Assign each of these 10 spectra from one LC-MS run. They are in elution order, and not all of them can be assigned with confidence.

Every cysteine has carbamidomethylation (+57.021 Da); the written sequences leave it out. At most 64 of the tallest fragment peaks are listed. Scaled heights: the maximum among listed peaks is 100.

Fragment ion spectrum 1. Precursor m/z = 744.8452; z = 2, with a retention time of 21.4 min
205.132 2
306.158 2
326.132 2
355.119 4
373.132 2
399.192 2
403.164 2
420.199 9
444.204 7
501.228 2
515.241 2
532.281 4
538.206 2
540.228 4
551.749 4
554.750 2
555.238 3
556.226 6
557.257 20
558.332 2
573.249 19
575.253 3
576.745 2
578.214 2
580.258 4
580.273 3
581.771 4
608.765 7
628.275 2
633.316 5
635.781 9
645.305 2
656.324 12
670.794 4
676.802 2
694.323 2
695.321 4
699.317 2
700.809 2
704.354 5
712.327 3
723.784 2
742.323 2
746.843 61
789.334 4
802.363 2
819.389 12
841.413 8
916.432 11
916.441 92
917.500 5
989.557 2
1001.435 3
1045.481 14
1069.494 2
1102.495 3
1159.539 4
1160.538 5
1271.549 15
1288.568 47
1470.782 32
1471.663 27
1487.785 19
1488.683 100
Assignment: TVENEPYVHNMR - 99%
Modifications: none
Backbone bonds with an ion: 10 of 11
Peak annotations: 306.158: y(2), 373.132: int. ENE, 420.199: y(3), 444.204: b(4), 540.228: y(4)-NH3, 555.238: b(5)-H2O, 556.226: b(5)-NH3, 557.257: y(4), 573.249: b(5), 580.273: y(9)^2, 635.781: y(10)-H2O^2, 656.324: y(5), 694.323: y(11)^2, 802.363: y(6)-NH3, 819.389: y(6), 916.441: y(7), 1045.481: y(8), 1069.494: b(9), 1159.539: y(9), 1160.538: y(9) M+1, 1271.549: y(10)-NH3, 1288.568: y(10), 1488.683: prec

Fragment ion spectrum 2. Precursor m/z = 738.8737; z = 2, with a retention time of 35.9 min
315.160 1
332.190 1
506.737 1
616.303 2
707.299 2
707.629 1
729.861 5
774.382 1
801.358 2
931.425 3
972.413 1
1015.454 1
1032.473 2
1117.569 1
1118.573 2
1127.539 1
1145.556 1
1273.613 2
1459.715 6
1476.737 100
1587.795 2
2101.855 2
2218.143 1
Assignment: RDSGVTWETLQGK - 90%
Modifications: none
Backbone bonds with an ion: 6 of 12
Peak annotations: 332.190: y(3), 616.303: b(6), 931.425: b(8), 1015.454: b(9)-NH3, 1032.473: b(9), 1118.573: y(10), 1127.539: b(10)-H2O, 1145.556: b(10), 1273.613: b(11), 1476.737: prec

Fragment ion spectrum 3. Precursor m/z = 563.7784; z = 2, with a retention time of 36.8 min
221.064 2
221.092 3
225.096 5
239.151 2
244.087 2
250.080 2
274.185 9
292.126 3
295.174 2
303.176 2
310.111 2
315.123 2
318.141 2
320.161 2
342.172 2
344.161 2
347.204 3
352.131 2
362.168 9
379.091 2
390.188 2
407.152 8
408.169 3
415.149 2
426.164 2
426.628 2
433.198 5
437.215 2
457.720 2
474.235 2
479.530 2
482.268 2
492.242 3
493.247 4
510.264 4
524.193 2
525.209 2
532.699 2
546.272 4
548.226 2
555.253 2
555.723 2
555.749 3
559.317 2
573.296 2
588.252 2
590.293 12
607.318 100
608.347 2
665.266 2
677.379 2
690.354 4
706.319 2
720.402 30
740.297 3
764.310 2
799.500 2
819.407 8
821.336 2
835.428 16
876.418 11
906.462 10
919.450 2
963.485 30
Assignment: YGADIPYTAR - 99%
Modifications: none
Backbone bonds with an ion: 7 of 9
Peak annotations: 221.092: b(2), 292.126: b(3), 344.161: int. PYT-H2O, 347.204: y(3), 362.168: int. PYT, 407.152: b(4), 493.247: y(4)-NH3, 510.264: y(4), 590.293: y(5)-NH3, 607.318: y(5), 720.402: y(6), 835.428: y(7), 906.462: y(8), 963.485: y(9)

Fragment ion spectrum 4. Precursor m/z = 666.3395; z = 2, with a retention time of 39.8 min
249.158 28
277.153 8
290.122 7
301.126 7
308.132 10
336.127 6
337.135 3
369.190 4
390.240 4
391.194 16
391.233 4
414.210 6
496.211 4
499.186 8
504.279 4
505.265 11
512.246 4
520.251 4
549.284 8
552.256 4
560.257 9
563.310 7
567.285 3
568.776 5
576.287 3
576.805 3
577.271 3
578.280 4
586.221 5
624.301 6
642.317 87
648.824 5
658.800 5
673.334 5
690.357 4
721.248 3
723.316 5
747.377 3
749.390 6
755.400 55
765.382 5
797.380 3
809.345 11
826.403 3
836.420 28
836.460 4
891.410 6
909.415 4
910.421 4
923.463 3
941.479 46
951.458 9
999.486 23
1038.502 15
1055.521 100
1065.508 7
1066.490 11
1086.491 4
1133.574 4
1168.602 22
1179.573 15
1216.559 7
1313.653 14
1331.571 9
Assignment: YINWIHDGSVK - 99%
Modifications: none
Backbone bonds with an ion: 7 of 10
Peak annotations: 249.158: a(2), 277.153: b(2), 301.126: int. NW, 391.194: b(3), 414.210: b(6)^2, 505.265: y(5), 552.256: int. WIHD, 576.287: y(10)-NH3^2, 577.271: b(4), 624.301: y(6)-H2O, 642.317: y(6), 673.334: b(5)-NH3, 690.357: b(5), 755.400: y(7), 923.463: y(8)-H2O, 941.479: y(8), 1038.502: y(9)-NH3, 1055.521: y(9), 1086.491: b(9), 1168.602: y(10)

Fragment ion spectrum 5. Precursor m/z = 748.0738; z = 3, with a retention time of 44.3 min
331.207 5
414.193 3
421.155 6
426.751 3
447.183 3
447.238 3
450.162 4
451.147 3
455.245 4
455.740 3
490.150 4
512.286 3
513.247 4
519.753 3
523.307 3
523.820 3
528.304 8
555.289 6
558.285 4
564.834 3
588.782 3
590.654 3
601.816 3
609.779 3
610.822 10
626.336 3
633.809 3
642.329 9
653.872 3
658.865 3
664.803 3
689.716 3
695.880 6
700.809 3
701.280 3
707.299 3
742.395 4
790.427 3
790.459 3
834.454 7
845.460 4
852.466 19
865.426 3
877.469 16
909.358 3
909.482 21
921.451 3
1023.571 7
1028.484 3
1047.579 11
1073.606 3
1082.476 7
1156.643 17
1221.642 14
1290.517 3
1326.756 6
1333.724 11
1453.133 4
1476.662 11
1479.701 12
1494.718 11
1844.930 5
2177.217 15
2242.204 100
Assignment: LKRPLGSSSFM(+15.99)IGPLSHSGVR - 90%
Modifications: oxidation on M11
Backbone bonds with an ion: 8 of 20
Peak annotations: 331.207: y(3), 455.245: y(9)^2, 528.304: b(10)-H2O^2, 555.289: y(5), 601.816: b(11)-H2O^2, 610.822: b(11)^2, 642.329: y(6), 695.880: b(13)^2, 742.395: prec-NH3^3, 834.454: y(8)-H2O, 852.466: y(8), 865.426: y(17)-H2O^2, 909.482: y(9), 1073.606: b(10), 1156.643: b(11)-CH4SO, 1326.756: b(13)-CH4SO, 1333.724: b(12), 1844.930: y(18), 2242.204: prec

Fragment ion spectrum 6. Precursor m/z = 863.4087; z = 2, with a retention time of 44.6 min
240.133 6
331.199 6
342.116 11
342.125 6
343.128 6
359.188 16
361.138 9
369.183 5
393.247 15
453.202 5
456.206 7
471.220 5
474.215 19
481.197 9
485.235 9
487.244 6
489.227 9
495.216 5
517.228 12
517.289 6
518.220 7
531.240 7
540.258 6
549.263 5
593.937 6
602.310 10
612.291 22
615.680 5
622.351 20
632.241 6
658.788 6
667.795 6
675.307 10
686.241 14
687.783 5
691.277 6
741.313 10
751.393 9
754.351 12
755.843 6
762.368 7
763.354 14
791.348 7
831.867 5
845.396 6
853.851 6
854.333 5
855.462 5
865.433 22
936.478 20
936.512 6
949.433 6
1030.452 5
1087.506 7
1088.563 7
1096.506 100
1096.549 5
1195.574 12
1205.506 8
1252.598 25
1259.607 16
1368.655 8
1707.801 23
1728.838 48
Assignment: LSGTDGVCANETQFVK - 99%
Modifications: only the fixed ones
Backbone bonds with an ion: 11 of 15
Peak annotations: 240.133: b(3)-H2O, 331.199: a(4), 359.188: b(4), 393.247: y(3), 456.206: b(5)-H2O, 474.215: b(5), 531.240: b(6), 612.291: b(7)-H2O, 622.351: y(5), 675.307: y(12)-H2O^2, 751.393: y(6), 754.351: y(14)-H2O^2, 763.354: y(14)^2, 865.433: y(7), 936.478: y(8), 1096.506: y(9), 1195.574: y(10), 1205.506: b(12), 1252.598: y(11)

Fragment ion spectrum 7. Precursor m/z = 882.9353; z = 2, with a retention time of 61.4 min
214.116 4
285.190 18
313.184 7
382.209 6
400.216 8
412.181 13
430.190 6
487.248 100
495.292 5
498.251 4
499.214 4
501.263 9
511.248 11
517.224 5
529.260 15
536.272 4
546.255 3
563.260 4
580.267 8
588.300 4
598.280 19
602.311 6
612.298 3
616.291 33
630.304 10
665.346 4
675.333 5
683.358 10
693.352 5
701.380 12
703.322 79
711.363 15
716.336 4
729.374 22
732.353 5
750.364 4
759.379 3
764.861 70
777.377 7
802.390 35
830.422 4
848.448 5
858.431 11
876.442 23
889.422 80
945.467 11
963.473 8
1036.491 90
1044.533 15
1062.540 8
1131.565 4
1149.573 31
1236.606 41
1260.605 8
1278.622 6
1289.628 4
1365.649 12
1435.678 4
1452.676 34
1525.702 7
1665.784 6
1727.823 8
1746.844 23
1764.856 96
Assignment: VGGVSESLFSVSEPQDK - 99%
Modifications: none
Backbone bonds with an ion: 12 of 16
Peak annotations: 214.116: b(3), 285.190: a(4), 313.184: b(4), 382.209: b(5)-H2O, 400.216: b(5), 487.248: y(4), 501.263: a(6), 511.248: b(6)-H2O, 529.260: b(6), 588.300: a(7), 598.280: b(7)-H2O, 616.291: b(7), 701.380: a(8), 703.322: y(6), 711.363: b(8)-H2O, 729.374: b(8), 802.390: y(7), 848.448: a(9), 858.431: b(9)-H2O, 876.442: b(9), 889.422: y(8), 945.467: b(10)-H2O, 963.473: b(10), 1036.491: y(9), 1044.533: b(11)-H2O, 1062.540: b(11), 1131.565: b(12)-H2O, 1149.573: b(12), 1236.606: y(11), 1260.605: b(13)-H2O, 1278.622: b(13), 1365.649: y(12), 1452.676: y(13), 1665.784: y(16), 1764.856: prec

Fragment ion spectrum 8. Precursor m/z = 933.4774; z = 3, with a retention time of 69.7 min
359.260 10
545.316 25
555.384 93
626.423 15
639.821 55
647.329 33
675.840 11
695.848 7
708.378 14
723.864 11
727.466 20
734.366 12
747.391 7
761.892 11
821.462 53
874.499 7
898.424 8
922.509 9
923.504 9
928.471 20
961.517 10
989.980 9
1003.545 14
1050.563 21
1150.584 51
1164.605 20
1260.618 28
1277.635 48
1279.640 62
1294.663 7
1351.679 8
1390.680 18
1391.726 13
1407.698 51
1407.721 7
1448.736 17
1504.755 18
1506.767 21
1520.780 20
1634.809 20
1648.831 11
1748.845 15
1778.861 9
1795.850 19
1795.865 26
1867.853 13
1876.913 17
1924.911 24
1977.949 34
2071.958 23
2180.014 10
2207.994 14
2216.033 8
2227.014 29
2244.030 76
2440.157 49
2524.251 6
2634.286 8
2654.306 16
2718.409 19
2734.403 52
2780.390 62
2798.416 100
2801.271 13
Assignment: RLFQYITGANEGGIQM(+15.99)EM(+15.99)TAPVLVK - 99%
Modifications: oxidation on M16 and oxidation on M18
Backbone bonds with an ion: 17 of 24
Peak annotations: 359.260: y(3), 545.316: b(4), 555.384: y(5), 626.423: y(6), 639.821: y(11)^2, 647.329: b(11)^2, 675.840: b(12)^2, 708.378: b(5), 727.466: y(7), 821.462: b(6), 874.499: y(8), 922.509: b(7), 923.504: b(7) M+1, 961.517: b(8)-H2O, 1003.545: y(9), 1050.563: b(9), 1150.584: y(10), 1164.605: b(10), 1260.618: y(11)-H2O, 1390.680: b(13)-NH3, 1391.726: y(12), 1407.698: b(13), 1448.736: y(13), 1520.780: b(14), 1634.809: y(15), 1648.831: b(15), 1748.845: y(16), 1778.861: b(16)-NH3, 1795.865: b(16), 1876.913: y(18), 1924.911: b(17), 1977.949: y(19), 2071.958: b(18), 2216.033: a(20), 2227.014: b(20)-NH3, 2244.030: b(20), 2440.157: b(22), 2634.286: b(24)-H2O, 2798.416: prec

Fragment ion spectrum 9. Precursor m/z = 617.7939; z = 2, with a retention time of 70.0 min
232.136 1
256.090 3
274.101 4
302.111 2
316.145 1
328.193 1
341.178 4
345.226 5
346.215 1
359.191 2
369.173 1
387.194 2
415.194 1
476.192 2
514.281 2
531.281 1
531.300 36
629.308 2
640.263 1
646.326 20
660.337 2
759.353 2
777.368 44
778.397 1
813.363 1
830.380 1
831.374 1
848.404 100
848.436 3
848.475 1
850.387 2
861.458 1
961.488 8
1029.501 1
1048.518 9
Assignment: ADSIAMDWLGR - 99%
Modifications: none
Backbone bonds with an ion: 8 of 10
Peak annotations: 232.136: y(2), 256.090: b(3)-H2O, 274.101: b(3), 302.111: int. DW, 328.193: y(3)-NH3, 345.226: y(3), 369.173: b(4)-H2O, 415.194: int. DWL, 531.300: y(4), 629.308: y(5)-NH3, 646.326: y(5), 759.353: y(6)-H2O, 777.368: y(6), 831.374: y(7)-NH3, 848.404: y(7), 961.488: y(8), 1048.518: y(9)

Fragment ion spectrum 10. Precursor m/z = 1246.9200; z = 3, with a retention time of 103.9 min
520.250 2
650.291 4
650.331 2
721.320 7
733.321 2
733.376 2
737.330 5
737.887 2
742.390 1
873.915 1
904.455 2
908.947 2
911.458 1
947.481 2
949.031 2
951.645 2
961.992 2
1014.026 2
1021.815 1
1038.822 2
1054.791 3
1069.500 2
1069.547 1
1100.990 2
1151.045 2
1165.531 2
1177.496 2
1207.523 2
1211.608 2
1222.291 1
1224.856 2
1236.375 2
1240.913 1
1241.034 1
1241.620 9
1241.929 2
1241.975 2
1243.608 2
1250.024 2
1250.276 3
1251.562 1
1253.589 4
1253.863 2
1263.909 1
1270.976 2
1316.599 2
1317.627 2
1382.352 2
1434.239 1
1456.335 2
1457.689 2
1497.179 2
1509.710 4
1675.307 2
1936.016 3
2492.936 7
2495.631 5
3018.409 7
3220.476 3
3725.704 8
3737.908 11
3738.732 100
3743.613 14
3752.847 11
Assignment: EVGIVIHGEM(+15.99)IGDVAGVESDASMTAFCLIAMQESR - 55% / EVGIVIHGEMIGDVAGVESDASM(+15.99)TAFCLIAMQESR - 5%
Localization is not certain.
Peak annotations under the best match: 650.291: y(5), 721.320: y(6), 733.376: b(14)^2, 911.458: b(18)^2, 947.481: y(8), 1240.913: prec-H2O^3, 1316.599: b(26)^2, 1509.710: b(29)^2, 3018.409: b(29), 3220.476: b(31), 3738.732: prec

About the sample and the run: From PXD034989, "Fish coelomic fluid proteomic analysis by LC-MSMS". The protein sample was treated with trypsin for digestion. The data come from timsTOF Pro.